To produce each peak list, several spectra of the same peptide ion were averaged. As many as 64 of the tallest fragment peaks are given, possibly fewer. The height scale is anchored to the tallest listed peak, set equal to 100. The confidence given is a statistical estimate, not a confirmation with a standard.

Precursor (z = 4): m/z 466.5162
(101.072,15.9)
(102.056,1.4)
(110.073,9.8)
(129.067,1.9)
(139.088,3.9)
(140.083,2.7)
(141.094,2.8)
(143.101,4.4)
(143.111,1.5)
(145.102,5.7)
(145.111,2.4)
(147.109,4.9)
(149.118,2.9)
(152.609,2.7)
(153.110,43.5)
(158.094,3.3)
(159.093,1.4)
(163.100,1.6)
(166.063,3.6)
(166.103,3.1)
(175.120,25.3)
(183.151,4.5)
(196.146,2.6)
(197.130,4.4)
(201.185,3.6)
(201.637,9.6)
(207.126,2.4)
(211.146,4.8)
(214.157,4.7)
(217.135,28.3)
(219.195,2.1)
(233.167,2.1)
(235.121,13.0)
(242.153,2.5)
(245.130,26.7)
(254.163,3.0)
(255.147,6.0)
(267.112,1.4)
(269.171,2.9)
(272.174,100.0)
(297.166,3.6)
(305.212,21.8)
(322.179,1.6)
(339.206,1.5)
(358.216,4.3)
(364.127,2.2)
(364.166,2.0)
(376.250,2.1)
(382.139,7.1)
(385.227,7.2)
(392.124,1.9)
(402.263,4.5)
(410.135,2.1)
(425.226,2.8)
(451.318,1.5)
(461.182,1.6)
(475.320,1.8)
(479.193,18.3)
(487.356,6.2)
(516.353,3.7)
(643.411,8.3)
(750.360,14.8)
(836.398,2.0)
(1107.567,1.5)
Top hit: (+304.21)-PIQLPFIPHEDPR
Posterior probability: 99%
Formula: C80[13C]7H135N22[15N]O22; Explained intensity: 51%; Backbone bonds with an ion: 5 of 12; Protein: Dihydrolipoyl dehydrogenase (lpdA, P0A9P0); Protein positions: 149-161; Residues whose order the peaks leave open: P1-Q3, P5-I7, P8-D11
Marked peaks:
ion	m/z
imm Q	101.072
imm E	102.056
imm H	110.073
y1-NH3	158.094
y1	175.120
y2-H2O	254.163
y2-NH3	255.147
y2	272.174
intact tag	305.212
int. QLP	339.206
int. LPF	358.216
int. HED-H2O	364.127
int. PHE	364.166
int. HED	382.139
int. PHED	479.193
a2	487.356
b3	643.411
y6	750.360
y9	1107.567

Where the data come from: Sample from Escherichia coli. Fragmented using HCD.